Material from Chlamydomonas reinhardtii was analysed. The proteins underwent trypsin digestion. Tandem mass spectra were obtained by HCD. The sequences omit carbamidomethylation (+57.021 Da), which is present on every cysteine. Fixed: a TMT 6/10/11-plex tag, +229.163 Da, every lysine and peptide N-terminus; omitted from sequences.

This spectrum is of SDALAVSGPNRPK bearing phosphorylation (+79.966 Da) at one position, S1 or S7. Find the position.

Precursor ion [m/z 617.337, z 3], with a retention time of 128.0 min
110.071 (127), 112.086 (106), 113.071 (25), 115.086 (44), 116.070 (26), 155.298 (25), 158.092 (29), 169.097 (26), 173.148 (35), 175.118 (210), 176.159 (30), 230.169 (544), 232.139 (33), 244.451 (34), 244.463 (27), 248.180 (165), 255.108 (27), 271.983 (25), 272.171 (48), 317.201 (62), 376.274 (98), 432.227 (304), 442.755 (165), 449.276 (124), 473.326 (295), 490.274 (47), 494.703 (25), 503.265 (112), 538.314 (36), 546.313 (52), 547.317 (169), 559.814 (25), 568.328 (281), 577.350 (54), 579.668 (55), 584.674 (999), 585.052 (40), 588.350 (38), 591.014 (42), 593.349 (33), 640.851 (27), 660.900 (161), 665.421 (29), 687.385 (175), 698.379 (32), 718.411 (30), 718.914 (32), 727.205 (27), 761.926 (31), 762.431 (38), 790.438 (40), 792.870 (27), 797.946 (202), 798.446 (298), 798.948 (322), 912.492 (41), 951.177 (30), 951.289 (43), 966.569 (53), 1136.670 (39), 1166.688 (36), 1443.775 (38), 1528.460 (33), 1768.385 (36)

The site that agrees with b2 at 432.227, b3 at 503.265 and b5 at 687.385 is S7 and not S1. Position of the modification: S7. Written out: SDALAVS(ph)GPNRPK.

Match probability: 99%
Marked peaks:
112.086 immonium R-NH3
230.169 cleaved tag
317.201 b1
376.274 y1
432.227 b2
449.276 y6++
473.326 y2
503.265 b3
584.674 prec-H3PO4+++
660.900 y11-H3PO4++
687.385 b5
718.411 y12-H3PO4++
718.914 y12-H3PO4++ 13C
912.492 b8-H3PO4
966.569 y7-H3PO4
1136.670 y9-H3PO4